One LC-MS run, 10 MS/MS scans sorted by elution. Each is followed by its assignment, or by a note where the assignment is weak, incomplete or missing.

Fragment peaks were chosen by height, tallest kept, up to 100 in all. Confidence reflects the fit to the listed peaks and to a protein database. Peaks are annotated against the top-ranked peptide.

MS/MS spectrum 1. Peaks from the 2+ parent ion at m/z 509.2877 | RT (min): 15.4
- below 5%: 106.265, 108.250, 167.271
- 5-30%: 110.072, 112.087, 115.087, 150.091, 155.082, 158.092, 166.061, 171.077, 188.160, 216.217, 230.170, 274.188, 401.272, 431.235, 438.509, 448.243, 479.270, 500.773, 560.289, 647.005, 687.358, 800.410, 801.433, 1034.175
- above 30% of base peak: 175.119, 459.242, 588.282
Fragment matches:
  112.087 imm(R-NH3)
  158.092 y1-NH3
  175.119 y1
  230.170 whole tag
  459.242 b3
  500.773 parent-NH3^2+
  560.289 a4
  588.282 b4
  687.358 b5
Top hit: (tmt)-GGDEVRR
Confidence: 55%
Measured neutral mass: 1016.561 Da

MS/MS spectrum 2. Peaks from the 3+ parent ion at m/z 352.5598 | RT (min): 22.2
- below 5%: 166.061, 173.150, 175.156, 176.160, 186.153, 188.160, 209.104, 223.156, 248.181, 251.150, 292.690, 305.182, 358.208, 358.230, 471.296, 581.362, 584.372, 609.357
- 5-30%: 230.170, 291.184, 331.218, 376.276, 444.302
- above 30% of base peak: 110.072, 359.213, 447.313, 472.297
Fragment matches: nothing assigned
Top hit: no peptide assigned
Measured neutral mass: 1054.658 Da

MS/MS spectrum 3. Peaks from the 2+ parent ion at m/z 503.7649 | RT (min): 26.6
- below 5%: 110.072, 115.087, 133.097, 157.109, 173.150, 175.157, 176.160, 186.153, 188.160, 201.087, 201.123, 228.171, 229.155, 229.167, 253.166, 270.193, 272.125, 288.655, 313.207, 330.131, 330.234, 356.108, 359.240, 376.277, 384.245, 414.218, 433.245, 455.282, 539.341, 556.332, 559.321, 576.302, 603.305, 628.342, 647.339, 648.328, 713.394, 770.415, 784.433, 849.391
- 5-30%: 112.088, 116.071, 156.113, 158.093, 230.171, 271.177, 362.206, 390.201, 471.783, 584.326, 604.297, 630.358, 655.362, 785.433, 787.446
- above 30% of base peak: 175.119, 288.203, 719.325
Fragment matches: nothing assigned
Top hit: no reliable match
Measured neutral mass: 1005.515 Da

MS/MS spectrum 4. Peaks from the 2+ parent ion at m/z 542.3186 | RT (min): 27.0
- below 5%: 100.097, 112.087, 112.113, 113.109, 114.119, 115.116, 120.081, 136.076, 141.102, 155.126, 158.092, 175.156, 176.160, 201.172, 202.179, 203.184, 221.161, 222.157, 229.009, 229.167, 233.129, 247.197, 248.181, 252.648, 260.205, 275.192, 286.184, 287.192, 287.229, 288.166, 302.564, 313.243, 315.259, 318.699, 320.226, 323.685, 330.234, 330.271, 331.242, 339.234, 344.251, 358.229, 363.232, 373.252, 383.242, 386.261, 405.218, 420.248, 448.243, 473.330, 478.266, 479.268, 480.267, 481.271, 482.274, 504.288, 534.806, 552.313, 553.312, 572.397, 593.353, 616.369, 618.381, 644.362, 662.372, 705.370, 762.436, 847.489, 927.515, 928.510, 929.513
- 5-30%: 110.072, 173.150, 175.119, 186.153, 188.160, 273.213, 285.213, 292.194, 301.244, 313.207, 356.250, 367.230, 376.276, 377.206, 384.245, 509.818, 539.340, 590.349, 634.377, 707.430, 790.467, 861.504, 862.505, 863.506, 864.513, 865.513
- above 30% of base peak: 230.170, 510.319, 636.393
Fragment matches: nothing assigned
Top hit: none found
Measured neutral mass: 1082.623 Da

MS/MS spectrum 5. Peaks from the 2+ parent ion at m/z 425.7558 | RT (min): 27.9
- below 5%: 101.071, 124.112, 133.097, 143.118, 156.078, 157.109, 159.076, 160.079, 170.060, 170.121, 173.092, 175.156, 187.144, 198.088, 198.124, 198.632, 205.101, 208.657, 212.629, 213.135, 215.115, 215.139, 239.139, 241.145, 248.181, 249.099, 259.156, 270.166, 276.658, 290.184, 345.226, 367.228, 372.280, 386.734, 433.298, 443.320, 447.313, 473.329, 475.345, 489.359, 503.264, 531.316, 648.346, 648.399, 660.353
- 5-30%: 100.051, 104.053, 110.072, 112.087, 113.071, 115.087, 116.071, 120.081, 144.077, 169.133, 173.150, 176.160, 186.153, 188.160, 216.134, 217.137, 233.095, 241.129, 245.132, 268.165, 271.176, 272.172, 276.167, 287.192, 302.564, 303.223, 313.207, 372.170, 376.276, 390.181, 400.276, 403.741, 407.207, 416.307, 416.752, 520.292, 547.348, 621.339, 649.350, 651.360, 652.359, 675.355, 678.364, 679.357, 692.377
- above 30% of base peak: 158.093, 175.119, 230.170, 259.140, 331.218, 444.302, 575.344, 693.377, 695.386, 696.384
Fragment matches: nothing assigned
Top hit: unassigned
Measured neutral mass: 849.497 Da

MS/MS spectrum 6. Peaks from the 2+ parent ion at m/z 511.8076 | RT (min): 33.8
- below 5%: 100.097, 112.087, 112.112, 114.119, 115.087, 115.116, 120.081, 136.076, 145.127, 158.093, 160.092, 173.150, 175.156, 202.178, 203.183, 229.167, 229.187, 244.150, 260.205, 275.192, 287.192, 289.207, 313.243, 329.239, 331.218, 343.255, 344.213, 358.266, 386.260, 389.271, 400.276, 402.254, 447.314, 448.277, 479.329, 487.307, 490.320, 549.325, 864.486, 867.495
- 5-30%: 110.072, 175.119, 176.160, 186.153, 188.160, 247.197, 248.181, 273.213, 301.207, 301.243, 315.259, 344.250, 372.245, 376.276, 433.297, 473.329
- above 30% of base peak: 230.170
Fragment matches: nothing assigned
Top hit: no confident match
Measured neutral mass: 1021.601 Da

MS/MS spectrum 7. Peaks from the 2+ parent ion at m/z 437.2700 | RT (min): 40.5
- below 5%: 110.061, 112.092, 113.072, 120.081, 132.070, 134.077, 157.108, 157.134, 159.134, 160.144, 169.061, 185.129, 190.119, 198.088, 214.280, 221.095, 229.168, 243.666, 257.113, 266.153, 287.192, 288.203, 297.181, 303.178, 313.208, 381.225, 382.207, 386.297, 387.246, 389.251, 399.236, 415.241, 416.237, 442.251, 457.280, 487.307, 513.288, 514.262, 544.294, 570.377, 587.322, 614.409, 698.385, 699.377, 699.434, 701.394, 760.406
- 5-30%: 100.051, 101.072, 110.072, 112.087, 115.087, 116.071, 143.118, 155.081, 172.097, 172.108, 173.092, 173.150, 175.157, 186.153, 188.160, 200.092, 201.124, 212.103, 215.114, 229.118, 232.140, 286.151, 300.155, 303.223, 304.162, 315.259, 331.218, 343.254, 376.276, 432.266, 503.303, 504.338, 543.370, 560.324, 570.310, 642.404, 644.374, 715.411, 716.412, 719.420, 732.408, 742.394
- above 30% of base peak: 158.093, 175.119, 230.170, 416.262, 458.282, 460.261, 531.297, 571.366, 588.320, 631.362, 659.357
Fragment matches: nothing assigned
Top hit: none found
Measured neutral mass: 872.525 Da

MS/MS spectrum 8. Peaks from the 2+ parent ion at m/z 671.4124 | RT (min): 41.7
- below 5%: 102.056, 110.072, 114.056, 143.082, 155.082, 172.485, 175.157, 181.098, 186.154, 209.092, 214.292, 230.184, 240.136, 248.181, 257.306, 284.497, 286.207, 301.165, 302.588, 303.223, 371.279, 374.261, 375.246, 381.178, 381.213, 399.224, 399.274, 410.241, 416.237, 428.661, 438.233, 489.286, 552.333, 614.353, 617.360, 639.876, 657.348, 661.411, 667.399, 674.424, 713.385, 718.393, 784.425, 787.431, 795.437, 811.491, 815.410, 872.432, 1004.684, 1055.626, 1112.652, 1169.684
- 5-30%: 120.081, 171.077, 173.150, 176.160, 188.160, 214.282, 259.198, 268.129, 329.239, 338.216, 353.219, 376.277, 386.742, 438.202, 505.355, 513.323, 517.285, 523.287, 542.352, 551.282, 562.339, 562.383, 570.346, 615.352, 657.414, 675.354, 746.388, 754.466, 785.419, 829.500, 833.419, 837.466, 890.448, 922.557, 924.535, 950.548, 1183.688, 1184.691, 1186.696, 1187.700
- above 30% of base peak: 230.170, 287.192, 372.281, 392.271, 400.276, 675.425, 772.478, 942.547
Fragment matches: nothing assigned
Top hit: unidentified
Measured neutral mass: 1340.810 Da

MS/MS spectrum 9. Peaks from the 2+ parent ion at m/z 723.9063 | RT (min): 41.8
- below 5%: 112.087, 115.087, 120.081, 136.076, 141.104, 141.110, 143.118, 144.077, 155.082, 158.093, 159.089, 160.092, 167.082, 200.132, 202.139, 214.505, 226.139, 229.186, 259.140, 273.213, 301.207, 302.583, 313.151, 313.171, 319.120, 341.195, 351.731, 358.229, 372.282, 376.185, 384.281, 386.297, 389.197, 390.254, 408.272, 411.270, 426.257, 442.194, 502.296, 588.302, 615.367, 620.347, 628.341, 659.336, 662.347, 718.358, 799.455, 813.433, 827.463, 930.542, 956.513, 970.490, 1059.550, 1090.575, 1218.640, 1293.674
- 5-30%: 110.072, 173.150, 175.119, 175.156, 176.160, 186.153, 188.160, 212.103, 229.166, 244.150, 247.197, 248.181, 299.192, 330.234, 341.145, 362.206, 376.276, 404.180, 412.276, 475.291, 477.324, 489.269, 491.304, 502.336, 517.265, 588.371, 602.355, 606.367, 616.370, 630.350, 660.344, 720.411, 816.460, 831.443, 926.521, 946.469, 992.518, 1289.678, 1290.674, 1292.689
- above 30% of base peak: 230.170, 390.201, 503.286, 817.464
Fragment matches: nothing assigned
Top hit: no reliable match
Measured neutral mass: 1445.798 Da

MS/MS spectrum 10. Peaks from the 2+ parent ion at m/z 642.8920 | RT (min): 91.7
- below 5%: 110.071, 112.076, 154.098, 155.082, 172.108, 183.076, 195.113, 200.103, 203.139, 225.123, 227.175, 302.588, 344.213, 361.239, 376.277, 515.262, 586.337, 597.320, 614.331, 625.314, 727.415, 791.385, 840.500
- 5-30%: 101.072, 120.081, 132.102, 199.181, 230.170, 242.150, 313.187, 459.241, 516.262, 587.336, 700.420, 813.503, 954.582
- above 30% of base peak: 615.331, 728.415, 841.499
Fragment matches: nothing assigned
Top hit: none found
Measured neutral mass: 1283.769 Da

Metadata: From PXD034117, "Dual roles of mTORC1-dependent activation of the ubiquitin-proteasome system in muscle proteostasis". The analysed material came from Mus musculus. Sample details: material: skeletal muscle. Enzyme used for proteolysis: trypsin. Which instrument? Q Exactive HF.